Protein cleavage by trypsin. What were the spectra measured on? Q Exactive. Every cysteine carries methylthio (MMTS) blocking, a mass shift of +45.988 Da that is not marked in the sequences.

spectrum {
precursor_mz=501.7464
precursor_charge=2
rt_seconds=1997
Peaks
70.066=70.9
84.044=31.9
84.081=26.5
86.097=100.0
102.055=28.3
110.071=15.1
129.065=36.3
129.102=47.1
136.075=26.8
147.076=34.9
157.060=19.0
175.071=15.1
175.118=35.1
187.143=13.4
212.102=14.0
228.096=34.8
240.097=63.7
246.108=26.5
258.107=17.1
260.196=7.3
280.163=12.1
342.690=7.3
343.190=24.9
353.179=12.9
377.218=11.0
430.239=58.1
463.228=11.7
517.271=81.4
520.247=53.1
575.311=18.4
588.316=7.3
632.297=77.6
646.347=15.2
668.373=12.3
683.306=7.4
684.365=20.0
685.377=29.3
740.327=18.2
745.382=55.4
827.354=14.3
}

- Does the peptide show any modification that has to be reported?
  No modification to report.

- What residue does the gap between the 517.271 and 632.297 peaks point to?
  Gap: 115.026 | Match: aspartate (D) | Residue mass: 115.027

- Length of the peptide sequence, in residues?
  Number of residues: 9.

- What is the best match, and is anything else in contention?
  - EQLDSPSAR: 0.99

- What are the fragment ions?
  70.07 imm(P), 84.04 imm(E-H2O), 86.10 imm(L/I), 102.06 a1, 175.12 y1, 240.10 b2-H2O, 258.11 b2, 353.18 b3-H2O, 430.24 y4, 517.27 y5, 632.30 y6, 745.38 y7